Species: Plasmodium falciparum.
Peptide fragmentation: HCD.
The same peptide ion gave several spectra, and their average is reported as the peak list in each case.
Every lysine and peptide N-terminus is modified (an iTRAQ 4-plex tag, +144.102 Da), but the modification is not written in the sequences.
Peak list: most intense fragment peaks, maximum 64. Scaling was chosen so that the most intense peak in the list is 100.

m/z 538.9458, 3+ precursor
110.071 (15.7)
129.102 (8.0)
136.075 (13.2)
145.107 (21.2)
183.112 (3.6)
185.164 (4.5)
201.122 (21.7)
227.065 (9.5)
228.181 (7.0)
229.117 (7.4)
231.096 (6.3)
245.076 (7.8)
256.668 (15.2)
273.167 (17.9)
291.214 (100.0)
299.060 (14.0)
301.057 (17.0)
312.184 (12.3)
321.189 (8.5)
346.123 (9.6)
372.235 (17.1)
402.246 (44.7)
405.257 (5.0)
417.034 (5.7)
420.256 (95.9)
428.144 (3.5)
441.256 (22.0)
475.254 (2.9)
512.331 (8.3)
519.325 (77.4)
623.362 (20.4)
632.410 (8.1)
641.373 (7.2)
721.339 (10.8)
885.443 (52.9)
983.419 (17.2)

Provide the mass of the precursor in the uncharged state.
The value is 1613.816 Da, the product of (m/z − 1.00728) and 3.

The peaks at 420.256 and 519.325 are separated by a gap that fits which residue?
The separation is 99.069, consistent with valine (V) at residue mass 99.068.

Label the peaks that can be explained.
291.214 [y1] | 420.256 [y2] | 519.325 [y3] | 885.443 [b7-H3PO4] | 402.246 [y2-H2O] | 441.256 [b3-H3PO4] | 201.122 [int(VT)] | 145.107 [cleaved tag] | 273.167 [b1] | 983.419 [b7] | 372.235 [b2] | 721.339 [b5-H2O] | 346.123 [int(TED)] | 227.065 [int(ED-H2O)] | 632.410 [y4] | 245.076 [int(ED)] | 229.117 [int(DI)] | 641.373 [b5-H3PO4] | 231.096 [int(TE)] | 183.112 [int(VT-H2O)]

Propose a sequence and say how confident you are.
1) QVS[+79.9663]VTEDIVEK | probable, 95%

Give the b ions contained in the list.
b1, b2 and b7.

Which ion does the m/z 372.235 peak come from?
The signal at m/z 372.235 is annotated b2: the first 2 residues (QV), charge 1+.

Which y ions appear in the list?
y1, y2, y3 and y4.